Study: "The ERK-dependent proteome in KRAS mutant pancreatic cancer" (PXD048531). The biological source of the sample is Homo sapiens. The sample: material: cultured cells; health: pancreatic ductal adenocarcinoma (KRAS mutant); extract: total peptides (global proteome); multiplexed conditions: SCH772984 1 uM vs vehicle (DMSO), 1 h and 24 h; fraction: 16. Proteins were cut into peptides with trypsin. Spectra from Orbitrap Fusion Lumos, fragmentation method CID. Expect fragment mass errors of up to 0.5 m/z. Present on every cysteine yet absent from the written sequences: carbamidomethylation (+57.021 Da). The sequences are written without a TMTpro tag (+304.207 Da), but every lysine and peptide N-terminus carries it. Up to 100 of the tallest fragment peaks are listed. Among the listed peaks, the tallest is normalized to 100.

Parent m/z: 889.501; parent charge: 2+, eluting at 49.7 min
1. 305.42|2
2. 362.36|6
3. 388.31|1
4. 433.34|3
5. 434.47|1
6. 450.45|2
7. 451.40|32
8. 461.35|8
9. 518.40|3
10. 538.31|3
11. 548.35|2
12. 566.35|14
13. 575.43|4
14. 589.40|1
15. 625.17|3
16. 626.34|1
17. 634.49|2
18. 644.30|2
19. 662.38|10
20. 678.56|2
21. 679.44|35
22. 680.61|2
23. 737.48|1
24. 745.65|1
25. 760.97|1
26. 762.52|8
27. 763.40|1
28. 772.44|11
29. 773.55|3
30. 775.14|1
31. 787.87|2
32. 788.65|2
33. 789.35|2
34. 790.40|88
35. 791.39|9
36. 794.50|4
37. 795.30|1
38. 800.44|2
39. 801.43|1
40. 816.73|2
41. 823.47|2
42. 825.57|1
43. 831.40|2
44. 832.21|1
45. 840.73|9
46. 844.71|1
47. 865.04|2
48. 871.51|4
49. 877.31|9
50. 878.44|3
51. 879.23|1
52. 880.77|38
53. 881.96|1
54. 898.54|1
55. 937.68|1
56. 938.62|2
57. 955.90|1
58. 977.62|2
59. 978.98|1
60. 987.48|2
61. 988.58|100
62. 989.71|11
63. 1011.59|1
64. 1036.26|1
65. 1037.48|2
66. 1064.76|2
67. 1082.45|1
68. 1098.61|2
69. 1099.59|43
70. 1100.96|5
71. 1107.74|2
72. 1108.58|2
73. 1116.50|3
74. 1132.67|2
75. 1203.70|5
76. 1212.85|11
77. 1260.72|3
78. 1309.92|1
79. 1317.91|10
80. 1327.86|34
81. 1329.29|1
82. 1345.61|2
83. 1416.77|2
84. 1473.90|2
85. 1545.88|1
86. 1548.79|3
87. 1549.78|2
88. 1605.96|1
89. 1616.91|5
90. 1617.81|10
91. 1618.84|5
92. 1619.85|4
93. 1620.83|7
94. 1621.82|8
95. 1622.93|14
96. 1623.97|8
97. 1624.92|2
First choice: GVGGSQPPDIDK (0.99)
Modifications: only the fixed ones | Formula: C65[13C]14H130N16[15N]4O25 | Theoretical neutral mass: 1776.9867 Da | Explained intensity: 72% | Bond coverage: 10 of 11 | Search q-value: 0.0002 | Precursor neutral mass: 1776.987 Da | Residues the ladder does not order: none
Peak annotations: 451.40 [y1 +K] | 566.35 [y2 +D] | 679.44 [y3 +I] | 794.50 [y4 +D] | 988.58 [y6 +PP] | 1203.70 [y8 +SQ] | 1260.72 [y9 +G] | 1317.91 [y10 +G] | 362.36 [b1 +G] | 461.35 [b2 +V] | 518.40 [b3 +G] | 575.43 [b4 +G] | 662.38 [b5 +S] | 790.40 [b6 +Q] | 1099.59 [b9 +PPD] | 1212.85 [b10 +I] | 1327.86 [b11 +D] | 1098.61 [y7-H2O] | 772.44 [b6-H2O] | 762.52 [a6] | 880.77 [precursor-H2O++] | 680.61 [y3 iso1] | 791.39 [b6 iso1] | 989.71 [y6 iso1]